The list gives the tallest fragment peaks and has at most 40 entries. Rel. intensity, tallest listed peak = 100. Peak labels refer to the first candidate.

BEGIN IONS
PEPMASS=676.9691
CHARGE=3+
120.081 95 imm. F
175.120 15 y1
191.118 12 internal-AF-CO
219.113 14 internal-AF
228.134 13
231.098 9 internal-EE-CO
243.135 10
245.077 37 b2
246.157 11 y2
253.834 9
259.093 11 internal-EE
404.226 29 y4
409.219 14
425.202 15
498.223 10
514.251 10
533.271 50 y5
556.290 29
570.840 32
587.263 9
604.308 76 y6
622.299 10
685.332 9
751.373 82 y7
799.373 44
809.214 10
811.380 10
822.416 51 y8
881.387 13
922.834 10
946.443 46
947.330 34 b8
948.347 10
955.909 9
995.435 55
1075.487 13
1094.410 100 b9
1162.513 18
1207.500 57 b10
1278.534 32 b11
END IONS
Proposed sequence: DEESGHYEFLAFAESAAR
Est. probability: 99%
Other possibilities: none close
PTMs: none
Chemical formula: C89H125N23O32
Calculated mass: 2027.8861 Da
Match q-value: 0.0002
Source protein: E3 ubiquitin-protein ligase (LOC113500132, A0A7E5W7Z3)
Organism: Trichoplusia ni

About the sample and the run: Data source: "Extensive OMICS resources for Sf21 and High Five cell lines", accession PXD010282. Organisms in this study: Spodoptera frugiperda and Trichoplusia ni. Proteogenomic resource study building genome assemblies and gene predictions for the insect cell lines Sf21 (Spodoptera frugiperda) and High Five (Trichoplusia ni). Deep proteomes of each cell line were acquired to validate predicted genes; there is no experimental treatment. The sample: strain: High Five; material: cells; extract: tryptic peptides, high pH reversed-phase prefractionated; method: MaxQuant Andromeda peak list, HCD FTMS. Digestion protease: trypsin. These are deconvoluted peaks, so an ion of higher charge, the precursor included, can appear at its 1+ m/z.